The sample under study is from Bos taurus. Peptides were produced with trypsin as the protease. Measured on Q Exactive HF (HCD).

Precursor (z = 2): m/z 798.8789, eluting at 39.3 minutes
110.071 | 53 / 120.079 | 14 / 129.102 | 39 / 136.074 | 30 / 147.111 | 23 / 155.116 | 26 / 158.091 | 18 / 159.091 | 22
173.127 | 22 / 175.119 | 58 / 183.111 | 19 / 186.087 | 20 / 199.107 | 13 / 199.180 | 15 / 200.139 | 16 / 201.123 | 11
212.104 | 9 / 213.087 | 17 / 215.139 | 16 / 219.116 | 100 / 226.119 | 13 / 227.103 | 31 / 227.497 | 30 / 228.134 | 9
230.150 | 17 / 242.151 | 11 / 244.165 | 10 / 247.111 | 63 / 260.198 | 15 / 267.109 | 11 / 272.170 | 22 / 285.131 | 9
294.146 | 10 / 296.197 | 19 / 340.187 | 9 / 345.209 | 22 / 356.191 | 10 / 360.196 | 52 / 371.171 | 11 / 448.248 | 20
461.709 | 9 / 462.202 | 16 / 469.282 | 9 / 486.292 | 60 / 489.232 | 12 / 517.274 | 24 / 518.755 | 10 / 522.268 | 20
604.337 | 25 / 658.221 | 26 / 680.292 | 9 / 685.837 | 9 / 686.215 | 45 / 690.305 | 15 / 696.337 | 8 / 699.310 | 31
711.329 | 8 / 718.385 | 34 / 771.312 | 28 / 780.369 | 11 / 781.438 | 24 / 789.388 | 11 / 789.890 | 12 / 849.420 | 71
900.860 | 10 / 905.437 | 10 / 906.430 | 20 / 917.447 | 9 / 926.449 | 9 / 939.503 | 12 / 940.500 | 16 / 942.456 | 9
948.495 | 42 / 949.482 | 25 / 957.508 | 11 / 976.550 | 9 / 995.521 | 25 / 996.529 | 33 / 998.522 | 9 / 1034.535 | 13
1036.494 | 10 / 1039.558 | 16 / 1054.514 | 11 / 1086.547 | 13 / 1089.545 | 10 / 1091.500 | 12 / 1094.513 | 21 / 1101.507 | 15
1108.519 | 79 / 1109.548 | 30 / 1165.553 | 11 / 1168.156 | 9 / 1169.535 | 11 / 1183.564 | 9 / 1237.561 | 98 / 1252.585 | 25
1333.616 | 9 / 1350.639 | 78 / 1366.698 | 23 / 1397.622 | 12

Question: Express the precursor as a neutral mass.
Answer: Multiplying (m/z − 1.00728) by 2 gives a neutral mass of 1595.743 Da.

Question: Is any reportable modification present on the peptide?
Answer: Yes. The peptide carries the following: oxidation on M1 and carbamidomethylation on C5.

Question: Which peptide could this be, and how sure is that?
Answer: M[+15.9949]VLEC[+57.0215]VMNGVTATR (99%)

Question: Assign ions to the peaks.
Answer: [(175.12, "y1"), (448.25, "y4"), (604.34, "y6"), (718.39, "y7"), (849.42, "y8"), (948.50, "y9"), (1108.52, "y10"), (1237.56, "y11"), (1350.64, "y12"), (247.11, "b2"), (360.20, "b3"), (489.23, "b4"), (158.09, "y1-NH3"), (1091.50, "y10-NH3"), (1333.62, "y12-NH3"), (183.11, "b2-CH4SO"), (296.20, "b3-CH4SO"), (219.12, "a2"), (789.89, "parent-H2O(2+)")]

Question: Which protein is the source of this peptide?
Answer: Fatty acid-binding protein, adipocyte (FABP4, P48035), residues 114 to 127.

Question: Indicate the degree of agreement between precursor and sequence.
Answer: Theory gives m/z 798.8808; the error is then -2.3 ppm.

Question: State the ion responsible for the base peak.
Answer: Ion: a2. m/z: 219.116. Corresponds to the first 2 residues (MV), charge 1+, minus CO.